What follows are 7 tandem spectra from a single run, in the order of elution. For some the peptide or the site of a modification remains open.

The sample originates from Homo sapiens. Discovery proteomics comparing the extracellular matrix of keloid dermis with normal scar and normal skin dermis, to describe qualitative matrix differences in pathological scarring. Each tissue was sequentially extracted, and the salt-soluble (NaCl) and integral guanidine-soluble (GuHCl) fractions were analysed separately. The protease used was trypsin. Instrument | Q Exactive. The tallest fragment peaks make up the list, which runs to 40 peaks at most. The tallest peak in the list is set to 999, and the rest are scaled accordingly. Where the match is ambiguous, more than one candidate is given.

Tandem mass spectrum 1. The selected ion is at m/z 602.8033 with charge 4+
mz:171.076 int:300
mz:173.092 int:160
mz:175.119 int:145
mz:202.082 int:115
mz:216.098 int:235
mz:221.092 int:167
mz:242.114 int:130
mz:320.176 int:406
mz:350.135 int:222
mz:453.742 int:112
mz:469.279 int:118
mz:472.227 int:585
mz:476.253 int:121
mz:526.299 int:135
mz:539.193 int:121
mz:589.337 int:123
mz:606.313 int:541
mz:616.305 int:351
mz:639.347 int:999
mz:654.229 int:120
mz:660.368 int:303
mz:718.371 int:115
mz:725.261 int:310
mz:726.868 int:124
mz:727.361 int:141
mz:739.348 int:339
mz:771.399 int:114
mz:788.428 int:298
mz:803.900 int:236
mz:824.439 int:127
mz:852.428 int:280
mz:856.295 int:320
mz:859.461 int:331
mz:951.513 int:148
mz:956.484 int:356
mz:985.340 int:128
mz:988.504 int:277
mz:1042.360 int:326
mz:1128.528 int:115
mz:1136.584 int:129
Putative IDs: unknown

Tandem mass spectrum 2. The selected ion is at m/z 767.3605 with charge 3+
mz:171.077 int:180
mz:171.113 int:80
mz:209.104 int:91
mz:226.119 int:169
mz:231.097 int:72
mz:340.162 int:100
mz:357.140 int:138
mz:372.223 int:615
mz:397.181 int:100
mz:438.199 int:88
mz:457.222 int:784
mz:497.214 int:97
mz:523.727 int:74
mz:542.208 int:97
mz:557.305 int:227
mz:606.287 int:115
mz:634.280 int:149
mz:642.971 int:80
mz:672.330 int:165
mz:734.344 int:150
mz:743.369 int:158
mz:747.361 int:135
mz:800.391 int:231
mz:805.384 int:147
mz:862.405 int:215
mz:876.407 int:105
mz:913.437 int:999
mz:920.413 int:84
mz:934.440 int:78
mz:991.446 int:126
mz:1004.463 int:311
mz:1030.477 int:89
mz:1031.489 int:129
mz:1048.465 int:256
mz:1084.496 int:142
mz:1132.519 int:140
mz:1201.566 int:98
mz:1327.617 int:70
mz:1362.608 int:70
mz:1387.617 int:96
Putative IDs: no reliable match
Some peaks fit a peptide that may have been co-isolated: AVTEQGAELSNEER [z=2] - 171.113 = b2, 634.280 = y5, 747.361 = y6, 876.407 = y7, 1004.463 = y9, 1132.519 = y10, 1362.608 = y12

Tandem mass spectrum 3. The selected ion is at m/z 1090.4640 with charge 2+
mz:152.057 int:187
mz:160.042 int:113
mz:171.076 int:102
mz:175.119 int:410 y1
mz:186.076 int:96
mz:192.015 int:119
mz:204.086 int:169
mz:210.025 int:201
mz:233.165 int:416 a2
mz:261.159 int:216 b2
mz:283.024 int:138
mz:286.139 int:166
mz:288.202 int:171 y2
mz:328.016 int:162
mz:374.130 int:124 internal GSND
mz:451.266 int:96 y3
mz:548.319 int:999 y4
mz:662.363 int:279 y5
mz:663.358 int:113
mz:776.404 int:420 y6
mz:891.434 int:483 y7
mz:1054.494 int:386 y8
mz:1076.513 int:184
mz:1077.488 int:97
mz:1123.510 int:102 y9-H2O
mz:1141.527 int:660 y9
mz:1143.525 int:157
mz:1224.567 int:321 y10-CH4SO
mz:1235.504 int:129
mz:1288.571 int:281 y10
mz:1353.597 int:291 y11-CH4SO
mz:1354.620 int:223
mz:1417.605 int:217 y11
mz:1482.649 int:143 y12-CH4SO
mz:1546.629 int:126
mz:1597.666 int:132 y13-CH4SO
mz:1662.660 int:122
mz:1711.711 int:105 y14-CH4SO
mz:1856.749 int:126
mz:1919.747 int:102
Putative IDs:
1. FLGSNDEEM[+15.9949]SYDNNPYIR	99%

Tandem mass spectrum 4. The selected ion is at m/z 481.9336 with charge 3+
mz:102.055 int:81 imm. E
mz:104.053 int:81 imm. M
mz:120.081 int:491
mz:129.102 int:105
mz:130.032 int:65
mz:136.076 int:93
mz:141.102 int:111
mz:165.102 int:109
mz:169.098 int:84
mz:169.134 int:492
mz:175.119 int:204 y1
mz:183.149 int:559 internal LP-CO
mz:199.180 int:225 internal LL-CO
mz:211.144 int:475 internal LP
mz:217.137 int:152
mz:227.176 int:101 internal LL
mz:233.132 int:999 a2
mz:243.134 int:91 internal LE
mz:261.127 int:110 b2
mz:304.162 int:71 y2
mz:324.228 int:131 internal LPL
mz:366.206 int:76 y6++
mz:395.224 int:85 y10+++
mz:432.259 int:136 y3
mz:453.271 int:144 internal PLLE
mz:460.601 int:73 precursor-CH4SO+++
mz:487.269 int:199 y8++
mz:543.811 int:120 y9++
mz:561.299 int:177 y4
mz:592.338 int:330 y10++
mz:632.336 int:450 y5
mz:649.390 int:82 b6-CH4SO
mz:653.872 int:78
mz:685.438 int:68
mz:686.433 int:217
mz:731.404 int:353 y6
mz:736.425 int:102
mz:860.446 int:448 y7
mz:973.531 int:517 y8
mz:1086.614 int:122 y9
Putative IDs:
1. M[+15.9949]LPLLEVAEKER	99%

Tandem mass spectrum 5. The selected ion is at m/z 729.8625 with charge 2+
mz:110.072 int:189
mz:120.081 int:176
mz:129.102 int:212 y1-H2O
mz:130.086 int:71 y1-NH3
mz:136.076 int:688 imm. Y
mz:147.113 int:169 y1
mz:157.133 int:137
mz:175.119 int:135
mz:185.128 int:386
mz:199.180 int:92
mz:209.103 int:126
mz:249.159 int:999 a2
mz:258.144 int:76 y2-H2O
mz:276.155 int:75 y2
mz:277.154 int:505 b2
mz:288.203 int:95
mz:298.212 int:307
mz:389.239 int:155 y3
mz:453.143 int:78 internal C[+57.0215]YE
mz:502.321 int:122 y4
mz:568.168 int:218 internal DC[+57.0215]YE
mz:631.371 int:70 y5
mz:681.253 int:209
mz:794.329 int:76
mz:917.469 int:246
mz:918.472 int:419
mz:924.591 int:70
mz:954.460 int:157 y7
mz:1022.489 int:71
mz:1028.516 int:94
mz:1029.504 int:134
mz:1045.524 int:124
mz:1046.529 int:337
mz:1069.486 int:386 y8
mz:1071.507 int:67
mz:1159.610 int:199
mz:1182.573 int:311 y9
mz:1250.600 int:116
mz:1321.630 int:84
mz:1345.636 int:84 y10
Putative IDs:
1. IYIDC[+57.0215]YEIIEK	99%

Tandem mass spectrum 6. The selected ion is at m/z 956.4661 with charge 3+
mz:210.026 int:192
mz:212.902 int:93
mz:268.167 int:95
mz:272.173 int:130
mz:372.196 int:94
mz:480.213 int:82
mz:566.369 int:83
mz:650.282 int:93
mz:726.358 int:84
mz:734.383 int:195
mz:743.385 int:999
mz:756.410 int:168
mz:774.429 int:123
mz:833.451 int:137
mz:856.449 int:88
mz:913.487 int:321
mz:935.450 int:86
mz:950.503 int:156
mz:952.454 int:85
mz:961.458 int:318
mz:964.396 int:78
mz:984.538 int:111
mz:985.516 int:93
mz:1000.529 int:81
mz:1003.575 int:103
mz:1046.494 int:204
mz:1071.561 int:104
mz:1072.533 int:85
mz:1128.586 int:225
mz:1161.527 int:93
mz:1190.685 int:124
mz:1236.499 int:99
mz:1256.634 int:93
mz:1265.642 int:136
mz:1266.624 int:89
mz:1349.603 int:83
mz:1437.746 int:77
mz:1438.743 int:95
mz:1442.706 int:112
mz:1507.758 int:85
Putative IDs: no reliable match

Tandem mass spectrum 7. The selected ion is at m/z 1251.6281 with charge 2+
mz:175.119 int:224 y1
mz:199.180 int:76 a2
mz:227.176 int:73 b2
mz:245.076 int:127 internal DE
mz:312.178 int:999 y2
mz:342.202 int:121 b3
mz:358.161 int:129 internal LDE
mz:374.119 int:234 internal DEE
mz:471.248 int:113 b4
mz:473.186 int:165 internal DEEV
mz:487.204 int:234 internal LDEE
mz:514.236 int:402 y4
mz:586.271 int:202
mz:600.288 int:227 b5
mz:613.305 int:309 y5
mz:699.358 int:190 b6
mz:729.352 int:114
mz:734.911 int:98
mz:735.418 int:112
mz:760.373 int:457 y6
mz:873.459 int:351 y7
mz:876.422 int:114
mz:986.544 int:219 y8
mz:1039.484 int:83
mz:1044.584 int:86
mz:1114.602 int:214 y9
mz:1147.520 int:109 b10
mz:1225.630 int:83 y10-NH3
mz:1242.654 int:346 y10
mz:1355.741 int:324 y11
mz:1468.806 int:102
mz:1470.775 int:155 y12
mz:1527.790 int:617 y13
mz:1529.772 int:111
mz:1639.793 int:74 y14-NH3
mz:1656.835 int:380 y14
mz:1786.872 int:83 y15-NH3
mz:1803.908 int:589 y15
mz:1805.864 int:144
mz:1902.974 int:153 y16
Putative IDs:
1. ILDEEVFEGDIQQLLFVSDHR	99%